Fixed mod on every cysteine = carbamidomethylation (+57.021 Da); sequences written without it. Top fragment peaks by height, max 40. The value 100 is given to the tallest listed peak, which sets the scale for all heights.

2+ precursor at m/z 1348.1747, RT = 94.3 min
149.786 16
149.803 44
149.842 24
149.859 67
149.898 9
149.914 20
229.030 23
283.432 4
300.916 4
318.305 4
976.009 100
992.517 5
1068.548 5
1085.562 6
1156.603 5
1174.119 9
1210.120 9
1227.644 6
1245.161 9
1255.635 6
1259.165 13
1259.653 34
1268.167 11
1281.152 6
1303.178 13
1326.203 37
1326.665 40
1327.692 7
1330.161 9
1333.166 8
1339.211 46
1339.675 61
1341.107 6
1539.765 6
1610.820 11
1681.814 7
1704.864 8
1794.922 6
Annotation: 1539.77 [y15], 1610.82 [y16], 1794.92 [y18], 976.01 [y19 2+], 1085.56 [b10], 1156.60 [b11], 1227.64 [b12], 1704.86 [b16], 1174.12 [b23 2+], 1259.17 [b25 2+], 1068.55 [b10-NH3], 1339.68 [precursor-NH3 2+]
Best hit: (ac)-SGQTLTDRIAAAQYSVTGSAVARAVC
ID confidence: 0.90
Modified residues: acetylation on the N-terminus
Chemical formula: C112H187N35O40S
Precursor mass error: -1.7 ppm
Backbone bonds with an ion: 8 of 25
From protein: Clathrin coat assembly protein AP180 (SNAP91, O60641)
Position in protein: 2-27

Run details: The sample was sourced from Homo sapiens. Experimental condition: material: frontal cortex; clinical group: Alzheimer's disease. Peptides were generated by digestion with Lys-N. Run on Orbitrap Eclipse, fragmented with HCD.